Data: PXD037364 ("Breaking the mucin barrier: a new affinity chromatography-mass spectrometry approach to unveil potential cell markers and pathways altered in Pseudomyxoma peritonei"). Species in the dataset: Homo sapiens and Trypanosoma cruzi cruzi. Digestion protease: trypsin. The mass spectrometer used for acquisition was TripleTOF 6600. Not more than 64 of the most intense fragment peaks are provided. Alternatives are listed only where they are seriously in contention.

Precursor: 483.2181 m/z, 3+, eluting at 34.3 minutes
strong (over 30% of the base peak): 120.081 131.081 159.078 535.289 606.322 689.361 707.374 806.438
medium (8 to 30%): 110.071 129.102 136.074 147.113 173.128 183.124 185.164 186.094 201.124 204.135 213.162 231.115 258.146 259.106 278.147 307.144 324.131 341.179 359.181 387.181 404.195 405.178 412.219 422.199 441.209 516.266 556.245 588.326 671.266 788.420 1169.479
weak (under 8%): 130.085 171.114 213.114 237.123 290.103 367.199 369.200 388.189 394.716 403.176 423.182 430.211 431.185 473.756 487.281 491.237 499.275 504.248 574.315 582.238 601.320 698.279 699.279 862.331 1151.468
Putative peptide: LVSSENFDDYMK
Chance of being right: 0.99
Elemental formula: C63H94N14O23S | Bond coverage: 6 of 11 | Neutral mass: 1446.632 Da
Fragment annotation:
m/z 147.113: y(1)
m/z 441.209: y(3)
m/z 556.245: y(4)
m/z 671.266: y(5)
m/z 213.162: b(2)
m/z 516.266: b(5)
m/z 129.102: y(1)-H2O
m/z 130.085: y(1)-NH3
m/z 185.164: a(2)
m/z 120.081: imm. F
m/z 136.074: imm. Y